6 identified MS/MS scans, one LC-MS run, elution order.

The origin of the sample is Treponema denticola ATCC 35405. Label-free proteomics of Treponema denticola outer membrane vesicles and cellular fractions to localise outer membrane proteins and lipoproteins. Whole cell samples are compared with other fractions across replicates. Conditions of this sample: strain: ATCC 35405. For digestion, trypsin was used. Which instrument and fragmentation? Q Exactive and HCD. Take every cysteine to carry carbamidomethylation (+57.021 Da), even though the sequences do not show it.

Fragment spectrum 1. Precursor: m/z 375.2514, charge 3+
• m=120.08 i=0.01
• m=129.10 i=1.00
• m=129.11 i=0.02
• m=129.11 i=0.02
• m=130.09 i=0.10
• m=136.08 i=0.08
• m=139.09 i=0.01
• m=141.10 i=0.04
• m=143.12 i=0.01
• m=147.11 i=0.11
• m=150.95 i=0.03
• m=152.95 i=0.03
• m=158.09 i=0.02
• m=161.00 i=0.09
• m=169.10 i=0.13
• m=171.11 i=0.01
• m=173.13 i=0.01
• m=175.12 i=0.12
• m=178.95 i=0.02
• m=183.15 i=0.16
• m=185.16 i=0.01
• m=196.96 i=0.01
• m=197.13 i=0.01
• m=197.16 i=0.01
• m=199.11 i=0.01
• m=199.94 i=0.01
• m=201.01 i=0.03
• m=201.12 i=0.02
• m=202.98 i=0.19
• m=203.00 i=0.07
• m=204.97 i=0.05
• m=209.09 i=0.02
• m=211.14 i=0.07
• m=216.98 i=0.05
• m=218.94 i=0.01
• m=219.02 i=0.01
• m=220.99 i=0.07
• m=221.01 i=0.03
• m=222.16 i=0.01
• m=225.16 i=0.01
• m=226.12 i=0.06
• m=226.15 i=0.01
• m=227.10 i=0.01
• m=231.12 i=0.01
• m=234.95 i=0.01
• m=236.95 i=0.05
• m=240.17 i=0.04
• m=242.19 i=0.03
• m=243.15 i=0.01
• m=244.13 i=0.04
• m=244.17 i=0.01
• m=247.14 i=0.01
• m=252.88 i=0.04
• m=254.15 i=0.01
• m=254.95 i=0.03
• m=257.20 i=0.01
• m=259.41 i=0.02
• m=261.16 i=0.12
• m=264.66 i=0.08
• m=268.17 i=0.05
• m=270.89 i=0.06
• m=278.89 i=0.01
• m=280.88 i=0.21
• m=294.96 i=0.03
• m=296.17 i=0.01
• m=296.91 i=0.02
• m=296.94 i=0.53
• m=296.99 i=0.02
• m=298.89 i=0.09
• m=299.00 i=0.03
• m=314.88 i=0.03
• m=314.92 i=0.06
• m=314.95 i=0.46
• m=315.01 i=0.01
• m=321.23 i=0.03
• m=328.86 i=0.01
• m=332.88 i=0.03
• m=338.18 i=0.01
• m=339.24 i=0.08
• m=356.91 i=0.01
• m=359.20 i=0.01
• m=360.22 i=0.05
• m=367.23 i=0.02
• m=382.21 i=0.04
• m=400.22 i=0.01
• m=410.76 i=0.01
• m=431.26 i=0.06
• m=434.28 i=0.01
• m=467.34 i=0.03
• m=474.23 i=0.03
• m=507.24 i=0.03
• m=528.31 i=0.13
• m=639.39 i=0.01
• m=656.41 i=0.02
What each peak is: 129.10 b2++ | 130.09 y1-NH3 | 147.11 y1 | 240.17 b2-NH3 | 243.15 y2-H2O | 244.13 y2-NH3 | 257.20 b2 | 261.16 y2 | 264.66 y5++ | 268.17 int(PAV) | 339.24 int(KPL) | 360.22 y3 | 382.21 int(PAVN) | 431.26 y4 | 467.34 b4 | 528.31 y5 | 639.39 y6-NH3 | 656.41 y6
Possible sequences:
- KKPLKPAVNK as its M+1 isotope: very high, 99%
Molecular formula: C52H95N15O12; Stretches of unproven order: P3-L4

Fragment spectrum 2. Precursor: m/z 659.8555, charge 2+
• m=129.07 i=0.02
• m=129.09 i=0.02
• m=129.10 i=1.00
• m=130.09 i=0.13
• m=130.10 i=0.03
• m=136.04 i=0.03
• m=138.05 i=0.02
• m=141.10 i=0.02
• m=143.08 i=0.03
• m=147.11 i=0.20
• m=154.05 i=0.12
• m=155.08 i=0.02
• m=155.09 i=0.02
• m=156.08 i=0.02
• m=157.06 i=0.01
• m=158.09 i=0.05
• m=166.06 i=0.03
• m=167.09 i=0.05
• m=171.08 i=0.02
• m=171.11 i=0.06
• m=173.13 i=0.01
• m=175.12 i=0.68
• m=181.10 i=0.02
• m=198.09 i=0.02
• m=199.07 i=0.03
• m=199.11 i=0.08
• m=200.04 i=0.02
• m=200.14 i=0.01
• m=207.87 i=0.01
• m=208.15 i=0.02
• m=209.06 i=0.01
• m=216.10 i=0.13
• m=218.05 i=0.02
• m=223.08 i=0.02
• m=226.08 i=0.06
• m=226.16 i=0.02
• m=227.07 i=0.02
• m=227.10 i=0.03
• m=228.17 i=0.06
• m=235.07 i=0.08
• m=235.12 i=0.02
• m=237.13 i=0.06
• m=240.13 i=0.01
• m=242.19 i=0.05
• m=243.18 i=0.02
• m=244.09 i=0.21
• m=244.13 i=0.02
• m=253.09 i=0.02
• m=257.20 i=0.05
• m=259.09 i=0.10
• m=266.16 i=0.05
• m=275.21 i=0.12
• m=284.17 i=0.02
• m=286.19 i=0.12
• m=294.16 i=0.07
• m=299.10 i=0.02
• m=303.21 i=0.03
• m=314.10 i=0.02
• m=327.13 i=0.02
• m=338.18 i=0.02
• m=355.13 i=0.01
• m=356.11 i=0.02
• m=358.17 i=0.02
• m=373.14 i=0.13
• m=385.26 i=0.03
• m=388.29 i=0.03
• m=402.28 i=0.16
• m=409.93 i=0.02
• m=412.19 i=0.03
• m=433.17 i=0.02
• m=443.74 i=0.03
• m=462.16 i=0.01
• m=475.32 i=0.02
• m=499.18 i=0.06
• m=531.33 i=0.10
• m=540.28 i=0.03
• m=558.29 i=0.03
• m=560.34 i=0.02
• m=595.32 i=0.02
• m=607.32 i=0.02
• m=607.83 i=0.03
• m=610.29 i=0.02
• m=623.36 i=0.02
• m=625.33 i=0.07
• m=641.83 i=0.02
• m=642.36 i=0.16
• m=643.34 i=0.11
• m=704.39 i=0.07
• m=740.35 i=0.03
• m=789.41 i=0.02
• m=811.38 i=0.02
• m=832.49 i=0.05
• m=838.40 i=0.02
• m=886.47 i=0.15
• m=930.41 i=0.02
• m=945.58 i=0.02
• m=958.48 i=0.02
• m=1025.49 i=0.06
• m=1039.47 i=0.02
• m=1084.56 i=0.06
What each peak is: 129.10 y1-H2O | 130.09 y1-NH3 | 147.11 y1 | 216.10 a2 | 226.08 b2-H2O | 227.07 b2-NH3 | 244.09 b2 | 257.20 y2-H2O | 275.21 y2 | 355.13 b3-H2O | 356.11 b3-NH3 | 373.14 b3 | 388.29 y3 | 475.32 y4 | 704.39 y6 | 832.49 y7 | 930.41 b8 | 945.58 y8 | 1025.49 b9-H2O
Possible sequences:
- NEELKNDSIKK as its M+1 isotope: very high, 99%
Molecular formula: C55H96N16O21; Stretches of unproven order: N1-E2, N6-D7

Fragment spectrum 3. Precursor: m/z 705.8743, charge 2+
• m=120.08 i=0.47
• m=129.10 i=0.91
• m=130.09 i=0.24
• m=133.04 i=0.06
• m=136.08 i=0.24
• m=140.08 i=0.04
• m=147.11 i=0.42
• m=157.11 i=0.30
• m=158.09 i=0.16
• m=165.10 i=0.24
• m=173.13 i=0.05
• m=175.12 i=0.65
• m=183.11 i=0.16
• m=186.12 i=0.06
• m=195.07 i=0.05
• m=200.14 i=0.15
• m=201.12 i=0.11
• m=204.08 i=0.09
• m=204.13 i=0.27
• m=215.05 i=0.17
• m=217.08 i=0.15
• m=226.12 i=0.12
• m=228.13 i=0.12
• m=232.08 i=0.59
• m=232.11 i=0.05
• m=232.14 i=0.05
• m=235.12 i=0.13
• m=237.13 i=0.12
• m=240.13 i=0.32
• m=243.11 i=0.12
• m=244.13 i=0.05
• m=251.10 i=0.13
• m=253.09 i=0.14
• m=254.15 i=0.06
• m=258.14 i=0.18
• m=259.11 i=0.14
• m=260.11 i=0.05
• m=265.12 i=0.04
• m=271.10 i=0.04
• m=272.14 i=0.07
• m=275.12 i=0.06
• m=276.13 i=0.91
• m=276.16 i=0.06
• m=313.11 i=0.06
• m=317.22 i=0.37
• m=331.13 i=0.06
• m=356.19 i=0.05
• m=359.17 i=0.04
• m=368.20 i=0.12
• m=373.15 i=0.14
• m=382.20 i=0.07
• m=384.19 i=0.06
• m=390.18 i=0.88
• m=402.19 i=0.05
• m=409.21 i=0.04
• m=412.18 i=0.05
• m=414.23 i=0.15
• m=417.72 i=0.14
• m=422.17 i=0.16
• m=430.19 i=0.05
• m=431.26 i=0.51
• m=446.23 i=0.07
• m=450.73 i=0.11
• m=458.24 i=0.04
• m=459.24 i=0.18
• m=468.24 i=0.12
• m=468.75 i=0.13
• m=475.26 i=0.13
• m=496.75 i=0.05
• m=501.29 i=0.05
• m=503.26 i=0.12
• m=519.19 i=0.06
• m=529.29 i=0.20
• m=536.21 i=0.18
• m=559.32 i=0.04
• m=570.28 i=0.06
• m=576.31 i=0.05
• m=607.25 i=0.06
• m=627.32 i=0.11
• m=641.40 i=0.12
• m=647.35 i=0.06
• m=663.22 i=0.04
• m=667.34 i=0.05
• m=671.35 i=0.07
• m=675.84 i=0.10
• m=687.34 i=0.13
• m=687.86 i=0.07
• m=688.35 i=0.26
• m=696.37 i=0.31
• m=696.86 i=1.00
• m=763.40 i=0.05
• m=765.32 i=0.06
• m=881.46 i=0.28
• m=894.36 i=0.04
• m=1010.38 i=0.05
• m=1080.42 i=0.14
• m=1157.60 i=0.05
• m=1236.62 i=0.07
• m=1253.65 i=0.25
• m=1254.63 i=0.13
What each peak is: 120.08 Imm-F | 157.11 y1-H2O | 158.09 y1-NH3 | 175.12 y1 | 237.13 b2-NH3 | 272.14 y2-NH3 | 359.17 y3-NH3 | 382.20 b6++ | 384.19 y7-NH3++ | 409.21 b7-NH3++ | 417.72 b7++ | 458.24 y4-NH3 | 459.24 b8-H2O++ | 468.24 b8++ | 468.75 b8++ M+1 | 475.26 y4 | 496.75 y9-NH3++ | 529.29 b4 | 570.28 y10-NH3++ | 576.31 y5 | 627.32 y11++ | 647.35 y6 | 696.37 prec-H2O++ | 696.86 prec-NH3++ | 763.40 b6 | 881.46 y8 | 1236.62 y11-NH3 | 1253.65 y11
Possible sequences:
- RPFQPHATVSNR as its M+1 isotope: very high, 99%
Molecular formula: C61H96N22O17; Stretches of unproven order: P2-Q4, P5-H6, V9-N11

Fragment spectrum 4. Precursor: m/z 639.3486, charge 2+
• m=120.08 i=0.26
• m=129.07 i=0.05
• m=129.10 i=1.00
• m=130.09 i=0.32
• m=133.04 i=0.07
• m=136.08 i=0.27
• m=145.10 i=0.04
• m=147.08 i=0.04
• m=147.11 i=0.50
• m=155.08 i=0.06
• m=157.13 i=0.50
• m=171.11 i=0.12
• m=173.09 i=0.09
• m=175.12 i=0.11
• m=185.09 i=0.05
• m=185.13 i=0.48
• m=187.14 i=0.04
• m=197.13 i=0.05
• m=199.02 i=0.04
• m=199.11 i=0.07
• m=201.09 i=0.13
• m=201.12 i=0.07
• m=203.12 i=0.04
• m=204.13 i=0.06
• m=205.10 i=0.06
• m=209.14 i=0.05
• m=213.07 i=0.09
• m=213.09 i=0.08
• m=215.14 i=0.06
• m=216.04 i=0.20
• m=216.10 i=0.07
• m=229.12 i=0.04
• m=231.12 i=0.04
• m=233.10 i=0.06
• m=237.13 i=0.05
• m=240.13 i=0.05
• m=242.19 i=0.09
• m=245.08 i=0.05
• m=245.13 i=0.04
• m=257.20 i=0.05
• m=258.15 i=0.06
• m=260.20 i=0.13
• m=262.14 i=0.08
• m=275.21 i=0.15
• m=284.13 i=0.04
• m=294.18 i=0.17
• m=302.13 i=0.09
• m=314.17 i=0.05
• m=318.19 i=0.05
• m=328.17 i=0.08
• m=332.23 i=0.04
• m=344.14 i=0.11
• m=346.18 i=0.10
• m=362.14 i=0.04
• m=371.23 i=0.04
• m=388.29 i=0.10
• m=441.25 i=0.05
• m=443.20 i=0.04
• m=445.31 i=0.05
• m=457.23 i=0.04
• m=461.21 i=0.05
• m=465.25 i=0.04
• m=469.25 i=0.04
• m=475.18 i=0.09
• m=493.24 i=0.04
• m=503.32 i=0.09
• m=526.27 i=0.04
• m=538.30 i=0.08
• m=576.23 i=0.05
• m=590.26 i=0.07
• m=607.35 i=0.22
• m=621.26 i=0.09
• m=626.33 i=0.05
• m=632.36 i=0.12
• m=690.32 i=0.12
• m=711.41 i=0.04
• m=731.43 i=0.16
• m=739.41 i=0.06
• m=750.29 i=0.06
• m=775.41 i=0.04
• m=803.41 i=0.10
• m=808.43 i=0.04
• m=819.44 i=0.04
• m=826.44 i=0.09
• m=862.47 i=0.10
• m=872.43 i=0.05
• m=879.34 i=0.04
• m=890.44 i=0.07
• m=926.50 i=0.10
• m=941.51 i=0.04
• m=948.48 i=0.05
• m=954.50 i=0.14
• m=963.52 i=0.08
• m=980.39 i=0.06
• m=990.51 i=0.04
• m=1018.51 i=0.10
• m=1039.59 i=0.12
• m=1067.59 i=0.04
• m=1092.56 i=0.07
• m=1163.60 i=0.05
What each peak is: 129.10 y1-H2O | 130.09 y1-NH3 | 147.11 y1 | 157.13 a2 | 185.13 b2 | 257.20 y2-H2O | 275.21 y2 | 284.13 int(AET-H2O) | 302.13 int(AET) | 314.17 b3 | 362.14 int(ETM) | 388.29 y3 | 457.23 int(VEDI) | 461.21 int(ETMV) | 475.18 int(MVED) | 503.32 y4 | 632.36 y5 | 731.43 y6 | 862.47 y7 | 963.52 y8 | 1092.56 y9 | 1163.60 y10
Possible sequences:
- IAETMVEDIKK as its M+1 isotope: very high, 99%
Molecular formula: C55H97N13O19S; Stretches of unproven order: none

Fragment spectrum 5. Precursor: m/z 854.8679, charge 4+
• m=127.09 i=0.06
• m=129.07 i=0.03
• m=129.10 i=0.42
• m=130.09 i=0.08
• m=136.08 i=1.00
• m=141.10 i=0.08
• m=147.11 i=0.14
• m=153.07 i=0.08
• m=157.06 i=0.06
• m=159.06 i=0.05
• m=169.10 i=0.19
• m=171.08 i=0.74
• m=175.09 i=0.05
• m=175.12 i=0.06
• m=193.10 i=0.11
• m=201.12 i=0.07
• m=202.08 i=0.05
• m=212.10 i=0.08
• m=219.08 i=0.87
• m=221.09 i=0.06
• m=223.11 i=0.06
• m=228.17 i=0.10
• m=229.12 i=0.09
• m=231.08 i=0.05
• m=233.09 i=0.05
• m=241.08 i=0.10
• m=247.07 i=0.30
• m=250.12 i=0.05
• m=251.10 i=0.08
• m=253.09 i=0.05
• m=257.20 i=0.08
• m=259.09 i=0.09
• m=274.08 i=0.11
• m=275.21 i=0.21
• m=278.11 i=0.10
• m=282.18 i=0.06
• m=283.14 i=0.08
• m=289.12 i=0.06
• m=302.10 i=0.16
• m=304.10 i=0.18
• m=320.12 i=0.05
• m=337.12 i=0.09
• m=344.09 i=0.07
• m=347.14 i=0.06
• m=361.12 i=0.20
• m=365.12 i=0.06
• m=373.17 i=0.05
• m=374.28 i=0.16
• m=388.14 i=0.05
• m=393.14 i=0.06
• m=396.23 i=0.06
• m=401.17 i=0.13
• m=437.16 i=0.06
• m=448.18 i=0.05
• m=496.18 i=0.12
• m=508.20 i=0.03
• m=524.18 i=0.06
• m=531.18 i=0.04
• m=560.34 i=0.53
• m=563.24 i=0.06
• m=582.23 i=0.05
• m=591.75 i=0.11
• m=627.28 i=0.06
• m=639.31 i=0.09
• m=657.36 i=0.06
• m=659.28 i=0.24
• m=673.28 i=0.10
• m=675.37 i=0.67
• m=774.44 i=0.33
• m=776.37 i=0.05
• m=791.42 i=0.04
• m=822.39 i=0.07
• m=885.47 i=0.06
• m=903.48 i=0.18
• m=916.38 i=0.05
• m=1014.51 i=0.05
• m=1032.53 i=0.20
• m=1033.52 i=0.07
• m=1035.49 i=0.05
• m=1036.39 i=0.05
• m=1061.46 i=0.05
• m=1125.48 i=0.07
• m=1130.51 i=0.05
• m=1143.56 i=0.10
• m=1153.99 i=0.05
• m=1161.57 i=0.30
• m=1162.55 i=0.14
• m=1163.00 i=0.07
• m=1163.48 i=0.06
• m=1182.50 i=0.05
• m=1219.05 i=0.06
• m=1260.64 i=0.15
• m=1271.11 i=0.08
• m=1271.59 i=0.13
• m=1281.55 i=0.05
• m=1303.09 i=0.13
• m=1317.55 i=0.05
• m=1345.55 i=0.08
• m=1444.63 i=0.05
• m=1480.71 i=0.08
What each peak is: 129.10 y1-H2O | 130.09 y1-NH3 | 136.08 Imm-Y | 141.10 int(PA-CO) | 147.11 y1 | 169.10 int(PA) | 193.10 int(GY-CO) | 201.12 int(VE-CO) | 202.08 int(SN) | 212.10 int(NP) | 219.08 a2 | 221.09 int(GY) | 223.11 int(YS-CO) | 228.17 int(VK) | 229.12 int(VE) | 233.09 int(YS-H2O) | 241.08 int(EE-H2O) | 247.07 b2 | 251.10 int(YS) | 253.09 int(DH) | 257.20 y2-H2O | 259.09 int(EE) | 275.21 y2 | 278.11 int(GGY) | 282.18 int(PAI) | 283.14 int(NPA) | 289.12 int(SSN) | 302.10 int(N(deam)GE) | 304.10 b3 | 361.12 b4 | 374.28 y3 | 388.14 int(EEE) | 396.23 int(NPAI) | 401.17 int(EVN(deam)G) | 524.18 b5 | 560.34 y5 | 639.31 int(PAINQD) | 657.36 y6-H2O | 675.37 y6 | 774.44 y7 | 885.47 y8-H2O | 903.48 y8 | 1014.51 y9-H2O | 1032.53 y9 | 1143.56 y10-H2O | 1153.99 y20-NH3++ | 1161.57 y10 | 1219.05 y21++ | 1260.64 y11 | 1303.09 y23++ | 1317.55 b13-H2O | 1480.71 y13
Possible sequences:
- DMGGYSSNPAINQDHSM(ox)DGYVEEEVN(deam)GEVKK: high, 95%
Molecular formula: C141H214N38O57S2; Stretches of unproven order: D1-M2, S6-N8, P9-A10, I11-D18, G19-Y20, G27-E28

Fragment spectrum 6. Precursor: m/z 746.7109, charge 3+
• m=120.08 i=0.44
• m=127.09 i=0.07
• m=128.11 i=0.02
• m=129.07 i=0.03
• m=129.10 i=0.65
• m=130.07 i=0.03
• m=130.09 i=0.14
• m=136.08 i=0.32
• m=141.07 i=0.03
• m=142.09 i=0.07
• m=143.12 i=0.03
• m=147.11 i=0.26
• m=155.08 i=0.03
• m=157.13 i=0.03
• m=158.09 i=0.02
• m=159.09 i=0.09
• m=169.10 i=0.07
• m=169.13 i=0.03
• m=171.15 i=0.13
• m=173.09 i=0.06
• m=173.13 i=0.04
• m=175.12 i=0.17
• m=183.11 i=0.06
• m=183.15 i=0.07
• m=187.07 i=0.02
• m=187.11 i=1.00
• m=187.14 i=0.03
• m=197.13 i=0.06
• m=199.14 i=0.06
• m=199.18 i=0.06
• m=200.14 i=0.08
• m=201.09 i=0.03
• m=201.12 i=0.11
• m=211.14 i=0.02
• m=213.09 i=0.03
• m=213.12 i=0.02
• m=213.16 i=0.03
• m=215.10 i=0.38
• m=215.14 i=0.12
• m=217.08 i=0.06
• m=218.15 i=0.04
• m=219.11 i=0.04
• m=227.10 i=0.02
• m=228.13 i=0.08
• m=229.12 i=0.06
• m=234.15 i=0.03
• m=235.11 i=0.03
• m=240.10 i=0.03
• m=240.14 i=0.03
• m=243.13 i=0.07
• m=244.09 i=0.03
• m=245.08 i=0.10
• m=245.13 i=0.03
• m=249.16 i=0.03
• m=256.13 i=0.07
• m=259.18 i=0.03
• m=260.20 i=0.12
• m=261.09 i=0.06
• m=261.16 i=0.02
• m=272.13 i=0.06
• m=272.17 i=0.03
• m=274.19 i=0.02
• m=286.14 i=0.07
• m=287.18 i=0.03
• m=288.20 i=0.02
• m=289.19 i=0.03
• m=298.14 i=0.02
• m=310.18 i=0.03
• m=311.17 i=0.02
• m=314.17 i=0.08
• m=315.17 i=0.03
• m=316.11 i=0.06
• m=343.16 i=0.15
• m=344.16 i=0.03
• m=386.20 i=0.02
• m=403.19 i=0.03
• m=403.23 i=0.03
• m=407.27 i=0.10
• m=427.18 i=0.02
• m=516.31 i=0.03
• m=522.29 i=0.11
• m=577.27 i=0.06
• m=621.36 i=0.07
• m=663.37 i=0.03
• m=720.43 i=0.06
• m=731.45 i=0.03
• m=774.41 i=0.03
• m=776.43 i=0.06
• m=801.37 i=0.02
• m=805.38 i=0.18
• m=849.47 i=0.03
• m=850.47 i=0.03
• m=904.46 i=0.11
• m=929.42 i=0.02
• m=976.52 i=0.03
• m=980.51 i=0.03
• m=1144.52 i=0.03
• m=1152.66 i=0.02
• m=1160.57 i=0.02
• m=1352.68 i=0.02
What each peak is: 120.08 Imm-F | 129.10 y1-H2O | 130.09 y1-NH3 | 147.11 y1 | 187.11 a2 | 215.10 b2 | 228.13 int(VAG) | 260.20 y2 | 272.13 int(GVD) | 286.14 b3 | 314.17 int(VVD) | 316.11 int(DEA) | 343.16 b4 | 407.27 y3 | 522.29 y4 | 621.36 y5 | 720.43 y6 | 849.47 y7 | 850.47 y7 M+1 | 980.51 y8
Possible sequences:
- DVAGVDEAKEELMEVVDFLK as its M+2 isotope: very high, 99%
Molecular formula: C98H158N22O35S; Stretches of unproven order: D1-V2, V5-L12